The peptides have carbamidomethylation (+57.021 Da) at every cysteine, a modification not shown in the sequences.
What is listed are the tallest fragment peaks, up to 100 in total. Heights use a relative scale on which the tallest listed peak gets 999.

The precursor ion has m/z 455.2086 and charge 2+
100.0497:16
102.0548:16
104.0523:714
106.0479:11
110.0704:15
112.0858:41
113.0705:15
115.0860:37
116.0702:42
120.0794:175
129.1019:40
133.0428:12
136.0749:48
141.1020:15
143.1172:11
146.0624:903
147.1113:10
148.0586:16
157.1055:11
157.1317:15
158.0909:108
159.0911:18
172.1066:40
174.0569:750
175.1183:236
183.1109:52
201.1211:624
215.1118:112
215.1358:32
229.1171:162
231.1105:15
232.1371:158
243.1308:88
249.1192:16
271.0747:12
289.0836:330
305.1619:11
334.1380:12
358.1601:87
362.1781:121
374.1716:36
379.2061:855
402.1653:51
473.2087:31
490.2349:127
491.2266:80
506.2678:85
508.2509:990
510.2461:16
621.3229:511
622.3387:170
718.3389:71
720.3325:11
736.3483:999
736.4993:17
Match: [Acetyl]-MDLEFGR - 0.99
Intensity explained: 91%; From protein: 17.7 kDa class II heat shock protein (HSP17.7, O81822)
Annotated peaks: y(1) at 175.1183; y(2) at 232.1371; y(3) at 379.2061; y(4) at 508.2509; y(5) at 621.3229; y(6) at 736.3483; b(1) at 174.0569; b(2) at 289.0836; b(3) at 402.1653; y(1)-H2O at 157.1055; y(1)-NH3 at 158.0909; y(2)-NH3 at 215.1118; y(3)-NH3 at 362.1781; y(4)-H2O at 490.2349; y(4)-NH3 at 491.2266; y(6)-H2O at 718.3389; b(2)-H2O at 271.0747; a(1) at 146.0624; a(3) at 374.1716; int. DL-CO at 201.1211; int. LE-CO at 215.1358; int. DL at 229.1171; int. LE at 243.1308; int. EFG at 334.1380; int. DLE at 358.1601; immonium E at 102.0548; immonium M at 104.0523; immonium R-NH3 at 112.0858; immonium F at 120.0794

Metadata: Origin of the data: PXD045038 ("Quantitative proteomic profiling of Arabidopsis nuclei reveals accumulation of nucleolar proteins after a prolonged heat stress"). The sample was taken from Arabidopsis thaliana. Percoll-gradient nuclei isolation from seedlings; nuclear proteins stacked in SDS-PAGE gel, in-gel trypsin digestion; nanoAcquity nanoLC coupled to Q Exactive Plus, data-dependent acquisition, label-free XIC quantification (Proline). Sample conditions: strain: Col-0; material: seedling nuclei; time: 15-day-old seedlings; medium: MS medium with 1% sucrose; extract: nuclear protein extract. Enzyme: trypsin. Instrument: Q Exactive Plus.